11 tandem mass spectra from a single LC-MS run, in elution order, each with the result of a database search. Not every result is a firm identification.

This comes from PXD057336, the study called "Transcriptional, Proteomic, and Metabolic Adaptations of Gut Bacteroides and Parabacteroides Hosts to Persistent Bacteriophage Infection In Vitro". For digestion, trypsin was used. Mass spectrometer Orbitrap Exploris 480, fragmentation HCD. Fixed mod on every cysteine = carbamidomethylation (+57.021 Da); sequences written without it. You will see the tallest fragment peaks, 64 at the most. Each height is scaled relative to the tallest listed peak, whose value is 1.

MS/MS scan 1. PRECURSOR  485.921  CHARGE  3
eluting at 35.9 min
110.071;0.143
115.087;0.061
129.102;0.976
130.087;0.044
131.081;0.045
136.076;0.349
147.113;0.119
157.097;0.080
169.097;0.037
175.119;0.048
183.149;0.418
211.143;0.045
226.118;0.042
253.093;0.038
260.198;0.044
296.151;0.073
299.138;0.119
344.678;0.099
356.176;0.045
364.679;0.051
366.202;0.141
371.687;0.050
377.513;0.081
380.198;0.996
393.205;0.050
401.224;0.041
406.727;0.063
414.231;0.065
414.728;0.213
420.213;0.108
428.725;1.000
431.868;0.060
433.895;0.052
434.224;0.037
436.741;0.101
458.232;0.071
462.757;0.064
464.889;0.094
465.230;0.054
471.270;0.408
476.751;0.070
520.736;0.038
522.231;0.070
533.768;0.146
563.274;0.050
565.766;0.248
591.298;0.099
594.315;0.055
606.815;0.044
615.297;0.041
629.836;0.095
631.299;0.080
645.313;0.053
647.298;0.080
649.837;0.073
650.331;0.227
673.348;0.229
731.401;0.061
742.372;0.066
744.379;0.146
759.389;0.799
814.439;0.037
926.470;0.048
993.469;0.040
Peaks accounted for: 110.071 [immonium H], 129.102 [a2], 130.087 [y1-NH3], 147.113 [y1], 157.097 [b2], 226.118 [b3-H2O], 260.198 [y2], 606.815 [y11++], 650.331 [y12++], 993.469 [b10-NH3]
Proposed peptide: GVSASKEDVHN(deam)AIK (0.60)

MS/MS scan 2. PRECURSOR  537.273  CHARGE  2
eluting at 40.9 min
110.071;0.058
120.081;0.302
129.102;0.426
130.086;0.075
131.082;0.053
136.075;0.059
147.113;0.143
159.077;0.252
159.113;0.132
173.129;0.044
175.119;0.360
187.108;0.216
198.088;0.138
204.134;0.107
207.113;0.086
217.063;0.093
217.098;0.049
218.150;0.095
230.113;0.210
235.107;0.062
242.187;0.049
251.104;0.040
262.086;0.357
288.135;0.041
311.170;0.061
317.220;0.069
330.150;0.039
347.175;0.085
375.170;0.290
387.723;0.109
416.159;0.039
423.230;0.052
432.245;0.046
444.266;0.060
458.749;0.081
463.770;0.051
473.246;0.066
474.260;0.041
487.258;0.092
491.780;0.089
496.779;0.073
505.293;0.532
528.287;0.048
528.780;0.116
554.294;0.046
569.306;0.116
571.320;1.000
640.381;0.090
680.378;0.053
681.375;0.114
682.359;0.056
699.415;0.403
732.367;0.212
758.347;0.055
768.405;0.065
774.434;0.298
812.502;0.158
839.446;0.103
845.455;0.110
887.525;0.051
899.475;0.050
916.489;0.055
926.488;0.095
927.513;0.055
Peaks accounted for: 110.071 [immonium H], 120.081 [immonium F], 129.102 [y1-H2O], 130.086 [y1-NH3], 147.113 [y1], 207.113 [a2], 217.098 [b2-H2O], 218.150 [y2], 235.107 [b2], 288.135 [b3-H2O], 375.170 [b4-H2O], 680.378 [y6]
Proposed peptide: FSASPHLDAK isolated at M+1 (0.55) / FSKEFCKK (0.10)
More than one sequence is compatible with the scan.

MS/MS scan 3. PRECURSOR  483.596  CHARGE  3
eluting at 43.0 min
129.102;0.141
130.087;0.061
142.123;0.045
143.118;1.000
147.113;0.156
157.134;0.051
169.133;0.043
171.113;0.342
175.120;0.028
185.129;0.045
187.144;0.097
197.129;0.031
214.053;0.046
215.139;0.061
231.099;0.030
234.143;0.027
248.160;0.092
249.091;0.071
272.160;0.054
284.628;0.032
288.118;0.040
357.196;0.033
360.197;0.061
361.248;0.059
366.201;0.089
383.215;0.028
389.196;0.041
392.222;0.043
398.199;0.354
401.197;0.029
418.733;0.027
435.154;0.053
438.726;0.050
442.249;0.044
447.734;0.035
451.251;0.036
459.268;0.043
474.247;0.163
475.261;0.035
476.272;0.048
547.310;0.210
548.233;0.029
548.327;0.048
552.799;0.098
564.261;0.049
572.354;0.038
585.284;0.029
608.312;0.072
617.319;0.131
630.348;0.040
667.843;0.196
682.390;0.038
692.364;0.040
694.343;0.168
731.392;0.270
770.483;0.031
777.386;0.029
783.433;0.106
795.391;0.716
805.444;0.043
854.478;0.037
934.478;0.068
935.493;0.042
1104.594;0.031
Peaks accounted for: 129.102 [y1-H2O], 130.087 [y1-NH3], 147.113 [y1], 187.144 [a2], 197.129 [b2-H2O], 215.139 [b2], 234.143 [y2], 401.197 [b4], 552.799 [y10++], 564.261 [y5], 608.312 [y11-H2O++], 617.319 [y11++], 667.843 [y12++], 692.364 [y6], 805.444 [y7], 934.478 [y8], 1104.594 [y10]
Proposed peptide: LTEGIELKNESSK isolated at M+1 (0.99)
Calculated mass: 1446.7566 Da; Bond coverage: 10 of 12; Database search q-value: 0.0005; Protein match: Thiamine-monophosphate kinase (thiL, A0A412XRZ4); Order taken from the database: N9-S11

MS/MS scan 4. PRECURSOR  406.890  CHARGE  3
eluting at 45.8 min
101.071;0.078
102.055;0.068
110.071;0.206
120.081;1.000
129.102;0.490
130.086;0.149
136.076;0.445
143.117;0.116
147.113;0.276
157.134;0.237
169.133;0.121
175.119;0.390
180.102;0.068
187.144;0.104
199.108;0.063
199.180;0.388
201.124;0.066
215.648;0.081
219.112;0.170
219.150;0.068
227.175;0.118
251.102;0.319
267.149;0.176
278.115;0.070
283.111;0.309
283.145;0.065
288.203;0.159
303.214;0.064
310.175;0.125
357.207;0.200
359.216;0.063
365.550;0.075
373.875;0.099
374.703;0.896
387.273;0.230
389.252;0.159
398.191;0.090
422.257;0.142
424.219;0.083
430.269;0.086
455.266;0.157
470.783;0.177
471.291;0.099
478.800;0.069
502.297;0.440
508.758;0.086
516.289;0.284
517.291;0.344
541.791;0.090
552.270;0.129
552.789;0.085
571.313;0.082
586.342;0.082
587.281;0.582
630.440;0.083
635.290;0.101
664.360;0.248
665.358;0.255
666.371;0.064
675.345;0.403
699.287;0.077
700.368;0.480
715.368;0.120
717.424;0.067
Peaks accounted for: 120.081 [immonium F], 129.102 [y1-H2O], 130.086 [y1-NH3], 136.076 [immonium Y], 147.113 [y1], 251.102 [a2], 389.252 [y3], 470.783 [y7++], 630.440 [y5]
Proposed peptide: DYYFKLNKK (0.20) / N(deam)M(ox)IAQDIIKR (0.10)

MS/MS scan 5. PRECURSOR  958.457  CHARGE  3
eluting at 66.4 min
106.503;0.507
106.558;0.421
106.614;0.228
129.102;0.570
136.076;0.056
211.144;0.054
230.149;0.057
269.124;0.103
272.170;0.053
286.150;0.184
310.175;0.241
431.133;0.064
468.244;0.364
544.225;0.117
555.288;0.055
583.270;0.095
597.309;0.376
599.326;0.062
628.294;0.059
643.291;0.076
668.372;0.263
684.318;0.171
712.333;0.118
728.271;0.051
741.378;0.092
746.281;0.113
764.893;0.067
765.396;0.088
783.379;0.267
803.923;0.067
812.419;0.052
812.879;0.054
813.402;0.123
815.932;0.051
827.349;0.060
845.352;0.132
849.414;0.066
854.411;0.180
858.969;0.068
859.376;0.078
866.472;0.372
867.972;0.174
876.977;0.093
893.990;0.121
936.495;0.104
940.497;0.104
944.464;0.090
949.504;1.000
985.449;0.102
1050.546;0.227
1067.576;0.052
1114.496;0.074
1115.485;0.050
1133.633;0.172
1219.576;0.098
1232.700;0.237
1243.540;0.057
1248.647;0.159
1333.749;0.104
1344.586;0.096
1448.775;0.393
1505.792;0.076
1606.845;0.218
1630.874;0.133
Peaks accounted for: 136.076 [immonium Y], 272.170 [y2], 597.309 [y5], 712.333 [y6], 764.893 [b13++], 765.396 [b13++ isotope], 783.379 [y7], 849.414 [b7], 854.411 [y8], 944.464 [b16++], 985.449 [y9], 1114.496 [y10], 1219.576 [b10], 1243.540 [y11], 1344.586 [y12]
Proposed peptide: YKGNEEKPCIPLVTEEMAADPNNPR isolated at M+1 (0.90)
Calculated mass: 2871.3531 Da; Bond coverage: 11 of 24; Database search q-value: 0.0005; Protein match: RagB/SusD family nutrient uptake outer membrane protein (DWX27_11320, A0AAQ0LNP2); Order taken from the database: Y1-K7, P8-I10, P11-V13, P21-N23, P24-R25

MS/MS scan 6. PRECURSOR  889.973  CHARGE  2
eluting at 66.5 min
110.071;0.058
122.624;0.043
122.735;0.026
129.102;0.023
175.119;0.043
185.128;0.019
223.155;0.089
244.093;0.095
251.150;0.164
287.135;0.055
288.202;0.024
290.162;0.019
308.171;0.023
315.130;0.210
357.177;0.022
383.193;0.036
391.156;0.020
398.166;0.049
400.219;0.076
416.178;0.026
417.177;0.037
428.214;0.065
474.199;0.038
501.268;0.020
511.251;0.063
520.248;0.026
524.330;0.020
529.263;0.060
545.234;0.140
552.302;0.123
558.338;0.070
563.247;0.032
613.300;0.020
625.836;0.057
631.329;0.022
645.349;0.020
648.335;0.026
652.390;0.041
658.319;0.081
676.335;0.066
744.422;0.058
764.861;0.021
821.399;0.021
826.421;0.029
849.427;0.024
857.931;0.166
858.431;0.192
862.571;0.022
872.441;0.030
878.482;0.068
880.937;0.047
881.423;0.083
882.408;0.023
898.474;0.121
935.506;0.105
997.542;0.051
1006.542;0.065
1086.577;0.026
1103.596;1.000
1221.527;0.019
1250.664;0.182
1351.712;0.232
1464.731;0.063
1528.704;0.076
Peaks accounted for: 110.071 [immonium H], 175.119 [y1], 185.128 [AI internal], 244.093 [b3], 287.135 [a4], 288.202 [y2], 308.171 [AHV internal], 315.130 [b4], 357.177 [GDAI internal], 400.219 [a5], 428.214 [b5], 501.268 [a6], 511.251 [b6-H2O], 524.330 [y4], 529.263 [b6], 552.302 [y11++], 625.836 [y12++], 648.335 [a7], 652.390 [y6], 658.319 [b7-H2O], 676.335 [b7], 878.482 [y8], 935.506 [y9], 1006.542 [y10], 1086.577 [y11-NH3], 1103.596 [y11], 1250.664 [y12], 1351.712 [y13]
Proposed peptide: AGDAITFPAGPEGAHVIR (0.90)
Calculated mass: 1777.9111 Da; Bond coverage: 12 of 17; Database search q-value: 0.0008; Protein match: Cupin domain-containing protein (DWX27_11605, A0A3E4IF08); Order taken from the database: A1-D3, P11-E12, G13-A14, H15-V16

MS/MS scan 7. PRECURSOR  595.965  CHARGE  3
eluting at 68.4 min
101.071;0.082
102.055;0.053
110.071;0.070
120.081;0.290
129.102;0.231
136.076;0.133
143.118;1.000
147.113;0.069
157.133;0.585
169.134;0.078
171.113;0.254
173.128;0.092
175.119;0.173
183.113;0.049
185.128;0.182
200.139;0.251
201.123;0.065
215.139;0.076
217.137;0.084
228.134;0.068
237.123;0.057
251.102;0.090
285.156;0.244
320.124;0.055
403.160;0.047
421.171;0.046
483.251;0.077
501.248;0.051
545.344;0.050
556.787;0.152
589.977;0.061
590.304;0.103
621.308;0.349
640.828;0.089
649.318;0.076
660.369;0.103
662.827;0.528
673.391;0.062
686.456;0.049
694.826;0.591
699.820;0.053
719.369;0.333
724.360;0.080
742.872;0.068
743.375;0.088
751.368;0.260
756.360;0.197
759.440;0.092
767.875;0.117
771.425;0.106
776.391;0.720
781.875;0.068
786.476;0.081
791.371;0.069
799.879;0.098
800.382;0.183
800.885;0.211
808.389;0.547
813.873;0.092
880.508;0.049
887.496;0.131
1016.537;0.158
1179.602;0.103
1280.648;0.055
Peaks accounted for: 101.071 [immonium Q], 102.055 [immonium E], 120.081 [immonium F], 136.076 [immonium Y], 157.133 [a2], 175.119 [y1], 185.128 [b2], 200.139 [y3-NH3++], 320.124 [DGF internal], 403.160 [YEQ-H2O internal], 421.171 [YEQ internal], 545.344 [y4], 590.304 [y9++], 640.828 [y10++], 660.369 [y5], 742.872 [y12++], 743.375 [y12++ isotope], 759.440 [y6], 800.382 [y13++], 800.885 [y13++ isotope], 887.496 [y7], 1016.537 [y8], 1179.602 [y9], 1280.648 [y10]
Proposed peptide: ALDGFTYEQVDELKR isolated at M+2 (0.99)
Calculated mass: 1782.8788 Da; Bond coverage: 10 of 14; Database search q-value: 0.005; Order taken from the database: A1-L2, G4-F5, E12-K14

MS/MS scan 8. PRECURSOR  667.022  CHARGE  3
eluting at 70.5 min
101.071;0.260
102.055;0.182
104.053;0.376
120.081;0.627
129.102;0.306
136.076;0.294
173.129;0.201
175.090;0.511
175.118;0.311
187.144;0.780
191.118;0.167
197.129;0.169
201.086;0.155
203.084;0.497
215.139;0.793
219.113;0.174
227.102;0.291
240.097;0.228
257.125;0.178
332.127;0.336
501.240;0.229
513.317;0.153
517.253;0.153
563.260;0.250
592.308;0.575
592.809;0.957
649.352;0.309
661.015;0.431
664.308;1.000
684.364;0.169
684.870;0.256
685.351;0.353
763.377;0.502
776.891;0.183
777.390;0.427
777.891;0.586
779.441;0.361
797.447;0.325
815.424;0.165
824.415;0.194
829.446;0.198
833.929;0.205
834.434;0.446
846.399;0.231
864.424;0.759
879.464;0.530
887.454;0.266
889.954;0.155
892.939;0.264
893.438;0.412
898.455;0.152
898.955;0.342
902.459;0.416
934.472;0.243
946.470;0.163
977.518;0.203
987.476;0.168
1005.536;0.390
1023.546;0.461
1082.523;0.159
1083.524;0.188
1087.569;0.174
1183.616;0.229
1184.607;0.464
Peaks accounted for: 101.071 [a1], 102.055 [immonium E], 120.081 [immonium F], 175.118 [y1], 240.097 [b2-NH3], 257.125 [b2], 501.240 [y4], 592.308 [y11++], 592.809 [y11++ isotope], 661.015 [p-NH3+++], 684.364 [y13++], 684.870 [y13++ isotope], 829.446 [y7], 1183.616 [y11]
Proposed peptide: QQLNFALPEGASIKPNDR isolated at M+1 (0.65)

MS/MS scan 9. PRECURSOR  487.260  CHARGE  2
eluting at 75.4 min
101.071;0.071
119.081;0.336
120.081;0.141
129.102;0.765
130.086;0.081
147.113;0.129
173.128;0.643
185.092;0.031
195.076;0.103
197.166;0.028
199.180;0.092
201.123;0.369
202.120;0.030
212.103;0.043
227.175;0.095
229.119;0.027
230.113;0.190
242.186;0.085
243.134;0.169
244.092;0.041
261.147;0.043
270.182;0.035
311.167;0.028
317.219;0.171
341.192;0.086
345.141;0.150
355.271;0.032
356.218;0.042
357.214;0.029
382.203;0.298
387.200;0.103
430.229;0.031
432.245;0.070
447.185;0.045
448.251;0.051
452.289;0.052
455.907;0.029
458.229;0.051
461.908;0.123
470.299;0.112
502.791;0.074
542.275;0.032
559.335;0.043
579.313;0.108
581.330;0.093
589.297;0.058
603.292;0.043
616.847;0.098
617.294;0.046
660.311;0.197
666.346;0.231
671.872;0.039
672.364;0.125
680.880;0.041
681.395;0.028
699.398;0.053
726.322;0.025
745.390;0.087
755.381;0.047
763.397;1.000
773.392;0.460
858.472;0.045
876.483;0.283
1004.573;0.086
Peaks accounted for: 120.081 [immonium F], 129.102 [y1-H2O], 130.086 [y1-NH3], 147.113 [y1], 173.128 [a2], 201.123 [b2], 270.182 [VLG internal], 341.192 [y3], 387.200 [y7++], 603.292 [y5], 660.311 [y6], 755.381 [y7-H2O], 773.392 [y7]
Proposed peptide: TVLGFDHGK (0.99)
Calculated mass: 972.5029 Da; Bond coverage: 5 of 8; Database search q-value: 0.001; Order taken from the database: T1-V2, F5-D6, H7-G8

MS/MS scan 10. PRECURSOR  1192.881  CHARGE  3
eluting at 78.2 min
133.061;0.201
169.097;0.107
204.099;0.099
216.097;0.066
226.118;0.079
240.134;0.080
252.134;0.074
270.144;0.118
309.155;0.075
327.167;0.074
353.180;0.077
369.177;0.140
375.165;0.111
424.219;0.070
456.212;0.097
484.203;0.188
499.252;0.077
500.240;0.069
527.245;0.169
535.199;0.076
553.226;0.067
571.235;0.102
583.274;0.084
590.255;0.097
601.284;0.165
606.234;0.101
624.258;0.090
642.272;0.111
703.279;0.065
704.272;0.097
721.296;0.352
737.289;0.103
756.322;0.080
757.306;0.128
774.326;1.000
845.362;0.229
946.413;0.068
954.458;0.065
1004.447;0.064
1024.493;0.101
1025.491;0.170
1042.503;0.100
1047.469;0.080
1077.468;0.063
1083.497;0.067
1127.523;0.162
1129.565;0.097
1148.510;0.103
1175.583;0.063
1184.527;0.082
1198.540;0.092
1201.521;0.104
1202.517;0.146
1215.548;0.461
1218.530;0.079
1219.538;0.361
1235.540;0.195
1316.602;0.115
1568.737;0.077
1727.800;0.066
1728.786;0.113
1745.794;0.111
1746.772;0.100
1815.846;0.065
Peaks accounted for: 133.061 [y1], 169.097 [AP internal], 204.099 [y2], 216.097 [b2], 226.118 [PQ internal], 240.134 [AAP internal], 252.134 [TPA-H2O internal], 270.144 [TPA internal], 309.155 [PQT-H2O internal], 327.167 [PQT internal], 369.177 [PAAE internal], 375.165 [NPY internal], 456.212 [PQTE internal], 484.203 [PAAED internal], 499.252 [PTGTAA internal], 527.245 [PQTEA internal], 535.199 [y5], 571.235 [PAAEDS internal], 590.255 [b5], 606.234 [y6], 703.279 [b6-H2O], 704.272 [b6-NH3], 721.296 [b6], 756.322 [y8-H2O], 757.306 [y8-NH3], 774.326 [y8], 845.362 [y9], 946.413 [y10], 1047.469 [y11], 1077.468 [b10], 1148.510 [b11], 1201.521 [b12-H2O], 1202.517 [b12-NH3], 1215.548 [y13], 1219.538 [b12], 1316.602 [b13], 1745.794 [b17]
Proposed peptide: TNPYNMPTGTAAPQTEAP(ox)ATTETPATTAPAAEDSAN (0.70) / TNPYNMPTGTAAP(ox)QTEAPATTETPATTAPAAEDSAN (0.20)
The peaks do not settle the modification site.

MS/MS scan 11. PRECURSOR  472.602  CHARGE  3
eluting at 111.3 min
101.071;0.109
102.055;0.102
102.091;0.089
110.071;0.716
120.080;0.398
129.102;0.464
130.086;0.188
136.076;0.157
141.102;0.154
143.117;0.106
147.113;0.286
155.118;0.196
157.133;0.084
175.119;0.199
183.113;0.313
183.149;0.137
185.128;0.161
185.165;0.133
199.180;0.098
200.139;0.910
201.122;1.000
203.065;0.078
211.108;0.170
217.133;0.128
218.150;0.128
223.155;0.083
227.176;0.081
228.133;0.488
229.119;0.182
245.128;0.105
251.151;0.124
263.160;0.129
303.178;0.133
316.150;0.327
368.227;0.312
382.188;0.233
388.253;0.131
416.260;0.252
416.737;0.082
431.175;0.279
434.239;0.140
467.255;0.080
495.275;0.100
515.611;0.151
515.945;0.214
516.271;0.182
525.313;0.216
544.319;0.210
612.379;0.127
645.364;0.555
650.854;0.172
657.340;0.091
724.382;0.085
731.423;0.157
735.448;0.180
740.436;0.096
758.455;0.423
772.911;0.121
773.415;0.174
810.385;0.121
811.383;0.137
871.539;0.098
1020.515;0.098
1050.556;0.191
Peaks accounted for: 101.071 [immonium Q], 175.119 [y1], 201.122 [a2], 211.108 [b2-H2O], 229.119 [b2], 303.178 [y2], 316.150 [b3], 416.260 [y3], 431.175 [b4], 544.319 [y4], 645.364 [y5], 657.340 [b6], 740.436 [y6-H2O], 758.455 [y6], 871.539 [y7]
Proposed peptide: DLSDIILTQLQR isolated at M+1 (0.50) / DLSDILLTQLQR isolated at M+1 (0.50)
I/L variants: identical fragment masses.